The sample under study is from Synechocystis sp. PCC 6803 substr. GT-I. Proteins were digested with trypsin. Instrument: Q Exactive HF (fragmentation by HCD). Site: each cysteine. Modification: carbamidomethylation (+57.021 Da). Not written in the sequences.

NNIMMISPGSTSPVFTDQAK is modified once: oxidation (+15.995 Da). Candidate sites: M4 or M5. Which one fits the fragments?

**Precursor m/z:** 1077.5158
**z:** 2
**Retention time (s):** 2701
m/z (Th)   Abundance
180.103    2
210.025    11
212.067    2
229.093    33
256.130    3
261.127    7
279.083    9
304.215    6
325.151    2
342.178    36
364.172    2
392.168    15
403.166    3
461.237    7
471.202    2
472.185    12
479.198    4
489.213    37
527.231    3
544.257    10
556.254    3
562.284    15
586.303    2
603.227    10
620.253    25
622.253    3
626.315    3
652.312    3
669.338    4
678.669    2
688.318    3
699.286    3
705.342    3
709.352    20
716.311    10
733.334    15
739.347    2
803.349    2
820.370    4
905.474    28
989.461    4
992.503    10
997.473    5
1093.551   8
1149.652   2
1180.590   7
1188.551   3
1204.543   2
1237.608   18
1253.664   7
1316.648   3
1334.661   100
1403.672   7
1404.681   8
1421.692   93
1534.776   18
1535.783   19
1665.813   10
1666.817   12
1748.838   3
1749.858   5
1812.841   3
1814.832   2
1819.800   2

There is a fit between b4 at 489.213 and y16 at 1665.813 and M4, and none between b4 at 489.213 and y16 at 1665.813 and M5. The site is M4, and the peptide is written NNIM(ox)MISPGSTSPVFTDQAK.

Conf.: 99%
Assigned peaks: b2-17 at 212.067 | b2 at 229.093 | int(IM(ox)) at 261.127 | int(M(ox)M) at 279.083 | b3-17 at 325.151 | b3 at 342.178 | int(IM(ox)M) at 392.168 | y4 at 461.237 | b4-18 at 471.202 | b4-17 at 472.185 | int(M(ox)MIS) at 479.198 | b4 at 489.213 | b5-64 at 556.254 | y5 at 562.284 | b5-17 at 603.227 | b5 at 620.253 | b6-64 at 669.338 | a6 at 705.342 | y6 at 709.352 | b6-17 at 716.311 | b6 at 733.334 | b7-17 at 803.349 | b7 at 820.370 | y8 at 905.474 | y9 at 992.503 | b10-64 at 997.473 | y10 at 1093.551 | y11 at 1180.590 | y12 at 1237.608 | y13-18 at 1316.648 | y13 at 1334.661 | y14-18 at 1403.672 | y14-18 iso1 at 1404.681 | y14 at 1421.692 | y15 at 1534.776 | y15 iso1 at 1535.783 | y16 at 1665.813 | y16 iso1 at 1666.817 | y17 at 1812.841